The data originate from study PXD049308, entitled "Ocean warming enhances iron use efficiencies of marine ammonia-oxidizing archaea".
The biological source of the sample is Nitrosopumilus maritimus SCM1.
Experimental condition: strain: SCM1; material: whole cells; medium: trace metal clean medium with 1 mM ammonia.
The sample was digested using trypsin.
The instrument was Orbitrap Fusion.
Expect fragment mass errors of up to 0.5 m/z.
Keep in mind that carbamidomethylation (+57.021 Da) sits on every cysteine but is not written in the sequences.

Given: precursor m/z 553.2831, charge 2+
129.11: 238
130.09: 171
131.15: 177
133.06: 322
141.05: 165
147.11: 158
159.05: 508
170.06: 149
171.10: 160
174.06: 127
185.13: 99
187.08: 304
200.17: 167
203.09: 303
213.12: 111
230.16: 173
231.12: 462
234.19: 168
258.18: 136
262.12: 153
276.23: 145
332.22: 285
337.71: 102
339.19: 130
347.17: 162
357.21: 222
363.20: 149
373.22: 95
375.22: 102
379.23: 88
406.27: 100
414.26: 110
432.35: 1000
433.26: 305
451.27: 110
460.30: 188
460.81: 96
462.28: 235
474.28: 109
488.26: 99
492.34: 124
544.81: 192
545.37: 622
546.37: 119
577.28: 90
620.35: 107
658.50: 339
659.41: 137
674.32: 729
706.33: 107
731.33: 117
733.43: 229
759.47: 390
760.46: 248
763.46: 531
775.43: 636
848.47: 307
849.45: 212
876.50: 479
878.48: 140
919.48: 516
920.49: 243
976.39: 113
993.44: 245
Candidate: GECTILPTSK
Chance of being right: 99%
Calculated monoisotopic mass: 1104.5485 Da
Share of listed intensity explained: 43%
Protein match: Small ribosomal subunit protein uS8 (rps8, A9A5I0)
Measured neutral mass: 1104.552 Da
Residues the ladder does not order: G1-E2, P7-T8
Matched peaks: y4 at 432.35, b6 at 674.32, y5 at 545.37, y8 at 919.48, a2 at 159.05, y7 at 759.47, y6 at 658.50, y4 isotope at 433.26, b2 at 187.08, y7 isotope at 760.46, y8 isotope at 920.49, y1-H2O at 129.11, y8++ at 460.30, y2 at 234.19, b3 at 347.17, y1 at 147.11, y6 isotope at 659.41, y5 isotope at 546.37, y4-H2O at 414.26